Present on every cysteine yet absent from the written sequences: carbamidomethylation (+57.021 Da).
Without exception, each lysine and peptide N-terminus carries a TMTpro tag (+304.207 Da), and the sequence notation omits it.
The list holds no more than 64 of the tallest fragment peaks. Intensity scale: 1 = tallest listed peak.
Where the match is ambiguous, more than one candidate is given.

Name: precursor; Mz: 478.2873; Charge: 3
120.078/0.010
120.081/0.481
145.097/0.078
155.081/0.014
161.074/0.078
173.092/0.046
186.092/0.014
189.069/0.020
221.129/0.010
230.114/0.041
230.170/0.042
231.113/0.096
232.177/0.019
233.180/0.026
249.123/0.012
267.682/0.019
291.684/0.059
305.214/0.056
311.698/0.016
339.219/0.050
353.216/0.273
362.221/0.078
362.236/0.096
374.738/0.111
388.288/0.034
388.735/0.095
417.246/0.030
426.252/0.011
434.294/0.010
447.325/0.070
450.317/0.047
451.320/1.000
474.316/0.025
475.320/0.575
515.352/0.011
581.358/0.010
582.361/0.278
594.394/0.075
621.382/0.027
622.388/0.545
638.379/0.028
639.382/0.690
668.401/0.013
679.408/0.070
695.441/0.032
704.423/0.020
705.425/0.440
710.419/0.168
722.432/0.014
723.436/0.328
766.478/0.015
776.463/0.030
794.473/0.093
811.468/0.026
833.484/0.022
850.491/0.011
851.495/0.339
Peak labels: y1 +K = 451.320, y2 +M = 582.361, y2++ = 291.684, y3 +G = 639.382, y4 +A = 710.419, y5 +T = 811.468, b1 +G = 362.236, b2 +L = 475.320, b3 +F = 622.388, b4 +T = 723.436, b5 +A = 794.473, b6 +G = 851.495, y1-NH3 = 434.294, b4-H2O = 705.425, b5-H2O = 776.463, b6-H2O = 833.484, a2 = 447.325, a3 = 594.394, a4 = 695.441, a5 = 766.478, internal-TA-CO = 145.097, internal-TA-H2O = 155.081, internal-GM-CO = 161.074, internal-TA = 173.092, internal-GM = 189.069, internal-FT-CO = 221.129, internal-TAG = 230.114, internal-FT-H2O = 231.113, internal-FT = 249.123, immonium F = 120.081, intact tag = 305.214
Matches:
1) GLFTAGMK (confident, 99%)
Modified residues: only the fixed ones; Formula: C53[13C]14H111N11[15N]4O16S; Theoretical neutral mass: 1431.8405 Da; Bonds covered: 7 of 7; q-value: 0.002; Protein's organism: Mus musculus; Residues the ladder does not order: none

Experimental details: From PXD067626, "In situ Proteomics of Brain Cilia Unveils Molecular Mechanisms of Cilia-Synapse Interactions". Sample: Mus musculus. Protease for the digest: trypsin. Fragmentation mode: HCD.